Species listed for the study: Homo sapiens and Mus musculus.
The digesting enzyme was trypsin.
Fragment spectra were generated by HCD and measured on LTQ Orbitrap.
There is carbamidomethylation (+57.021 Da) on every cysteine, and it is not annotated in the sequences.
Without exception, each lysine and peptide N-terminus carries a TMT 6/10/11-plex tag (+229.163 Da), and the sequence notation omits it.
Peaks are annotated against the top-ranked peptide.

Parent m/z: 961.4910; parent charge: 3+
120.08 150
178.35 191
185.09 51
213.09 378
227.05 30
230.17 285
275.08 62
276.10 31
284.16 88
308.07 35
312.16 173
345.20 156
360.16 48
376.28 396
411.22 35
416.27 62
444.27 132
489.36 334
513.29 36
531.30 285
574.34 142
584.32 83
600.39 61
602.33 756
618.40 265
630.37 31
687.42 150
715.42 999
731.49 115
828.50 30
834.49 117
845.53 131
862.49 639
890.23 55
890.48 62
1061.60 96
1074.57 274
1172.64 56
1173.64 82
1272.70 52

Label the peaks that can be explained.
imm(F): 120.08
internal-PD-28: 185.09
internal-PD: 213.09
intact tag: 230.17
internal-NC: 275.08
internal-M[Oxidation]Q: 276.10
internal-CM[Oxidation]: 308.07
internal-PDV: 312.16
b(1): 345.20
internal-FPD: 360.16
y(1): 376.28
internal-PDVV: 411.22
a(2): 416.27
b(2): 444.27
y(2): 489.36
b(3)-18: 513.29
b(3): 531.30
a(4): 574.34
b(4)-18: 584.32
y(3)-18: 600.39
b(4): 602.33
y(3): 618.40
a(5): 687.42
b(5): 715.42
y(4): 731.49
y(5)-17: 828.50
a(6): 834.49
y(5): 845.53
b(6): 862.49
y(7): 1061.60
b(8): 1074.57
y(8)-17: 1172.64
b(9): 1173.64
b(10): 1272.70

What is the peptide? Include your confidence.
DVSALFPDVVNCM[Oxidation]QTDNLELK
Probability: 99%

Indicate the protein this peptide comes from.
AP-1 complex subunit beta-1 (AP1B1, Q10567, Homo sapiens), residues 46 to 66; the same sequence is also encoded elsewhere (other genes: 1).